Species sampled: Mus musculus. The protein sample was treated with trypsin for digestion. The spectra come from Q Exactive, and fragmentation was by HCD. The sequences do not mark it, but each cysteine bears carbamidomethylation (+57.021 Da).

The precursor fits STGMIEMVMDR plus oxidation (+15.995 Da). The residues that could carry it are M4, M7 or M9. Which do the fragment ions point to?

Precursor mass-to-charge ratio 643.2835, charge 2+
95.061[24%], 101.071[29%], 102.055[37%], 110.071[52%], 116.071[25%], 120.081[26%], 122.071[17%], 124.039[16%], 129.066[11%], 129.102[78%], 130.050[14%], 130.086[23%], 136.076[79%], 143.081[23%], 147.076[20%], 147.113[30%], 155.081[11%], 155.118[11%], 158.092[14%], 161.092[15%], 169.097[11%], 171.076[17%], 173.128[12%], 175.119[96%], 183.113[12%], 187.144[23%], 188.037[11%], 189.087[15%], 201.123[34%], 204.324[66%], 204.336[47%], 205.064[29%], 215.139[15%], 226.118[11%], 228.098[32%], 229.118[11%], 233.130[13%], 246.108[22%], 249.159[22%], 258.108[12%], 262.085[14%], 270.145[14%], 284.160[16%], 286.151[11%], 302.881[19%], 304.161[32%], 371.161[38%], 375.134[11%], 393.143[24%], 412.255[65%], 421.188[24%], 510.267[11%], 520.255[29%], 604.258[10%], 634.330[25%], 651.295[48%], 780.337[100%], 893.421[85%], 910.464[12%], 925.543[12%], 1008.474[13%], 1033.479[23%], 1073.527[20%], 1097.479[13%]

The signal assigned to y5 at 651.295, y6 at 780.337 and y7 at 893.421 is compatible with M4 and not with M7. The observation of y5 at 651.295, y6 at 780.337 and y7 at 893.421 is consistent with M4 and inconsistent with M9. Modified at M4: STGM[+15.9949]IEMVMDR.

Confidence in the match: 99%
What each peak is:
175.12 → y1 +R
421.19 → y3 +MD
520.26 → y4 +V
651.30 → y5 +M
780.34 → y6 +E
893.42 → y7 +I
1097.48 → y9 +GM[+15.9949]
189.09 → b2 +ST
246.11 → b3 +G
393.14 → b4 +M[+15.9949]
158.09 → y1-NH3
1033.48 → y9-CH4SO
171.08 → b2-H2O
228.10 → b3-H2O
375.13 → b4-H2O
161.09 → a2
102.06 → imm. E